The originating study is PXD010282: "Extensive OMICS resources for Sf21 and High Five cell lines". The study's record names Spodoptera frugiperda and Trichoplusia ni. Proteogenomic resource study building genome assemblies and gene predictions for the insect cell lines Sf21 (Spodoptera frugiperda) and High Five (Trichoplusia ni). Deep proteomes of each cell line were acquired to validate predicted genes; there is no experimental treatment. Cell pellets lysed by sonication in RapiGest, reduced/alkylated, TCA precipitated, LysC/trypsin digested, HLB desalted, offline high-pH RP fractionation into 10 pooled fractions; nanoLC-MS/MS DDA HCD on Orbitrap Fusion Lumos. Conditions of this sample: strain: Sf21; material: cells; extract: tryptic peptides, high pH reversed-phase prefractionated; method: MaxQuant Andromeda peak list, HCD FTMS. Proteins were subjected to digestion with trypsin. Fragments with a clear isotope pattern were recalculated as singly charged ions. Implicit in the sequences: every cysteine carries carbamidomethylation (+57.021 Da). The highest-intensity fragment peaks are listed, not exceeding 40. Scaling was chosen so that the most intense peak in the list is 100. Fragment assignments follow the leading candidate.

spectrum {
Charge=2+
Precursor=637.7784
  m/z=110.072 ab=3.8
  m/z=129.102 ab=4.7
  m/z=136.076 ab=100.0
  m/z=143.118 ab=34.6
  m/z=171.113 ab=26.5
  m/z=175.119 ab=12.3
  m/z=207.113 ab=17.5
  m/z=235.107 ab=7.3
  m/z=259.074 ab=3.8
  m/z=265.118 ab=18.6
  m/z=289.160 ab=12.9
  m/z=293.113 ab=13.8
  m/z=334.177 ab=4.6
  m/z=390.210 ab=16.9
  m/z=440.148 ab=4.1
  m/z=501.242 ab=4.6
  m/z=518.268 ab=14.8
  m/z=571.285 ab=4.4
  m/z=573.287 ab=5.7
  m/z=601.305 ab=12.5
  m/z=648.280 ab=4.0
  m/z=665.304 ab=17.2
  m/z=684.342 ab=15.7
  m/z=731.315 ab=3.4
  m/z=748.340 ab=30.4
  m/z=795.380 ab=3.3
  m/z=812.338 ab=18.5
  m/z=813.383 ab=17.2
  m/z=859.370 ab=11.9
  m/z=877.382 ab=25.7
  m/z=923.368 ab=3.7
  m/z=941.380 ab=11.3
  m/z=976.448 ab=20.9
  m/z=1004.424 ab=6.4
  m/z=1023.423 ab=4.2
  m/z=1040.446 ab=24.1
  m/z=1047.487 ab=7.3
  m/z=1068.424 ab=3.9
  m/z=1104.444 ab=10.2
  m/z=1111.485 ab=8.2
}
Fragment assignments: imm Y at 136.076; a(2) at 143.118; y(6)-CH4SO at 748.340; b(2) at 171.113; y(7)-CH4SO at 877.382; y(8)-CH4SO at 1040.446; YE-CO internal at 265.118; y(6) at 812.338; AY-CO internal at 207.113; y(5) at 665.304; y(3) at 390.210; y(4) at 518.268; YE internal at 293.113; y(2) at 289.160; y(5)-CH4SO at 601.305; y(1) at 175.119; y(7) at 941.380; y(8) at 1104.444; y(9)-CH4SO at 1111.485; AY internal at 235.107; b(3) at 334.177; y(4)-NH3 at 501.242; YEM[Oxidation] internal at 440.148; y(5)-NH3 at 648.280; y(7)-H2O at 923.368
Best candidate: VAYEM[Oxidation]M[Oxidation]QTNR (0.99)
Theoretical neutral mass: 1273.5431 Da
Matched intensity: 80%
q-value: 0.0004
Measured neutral mass: 1273.542 Da
Order not fixed by the main ion series: V1-A2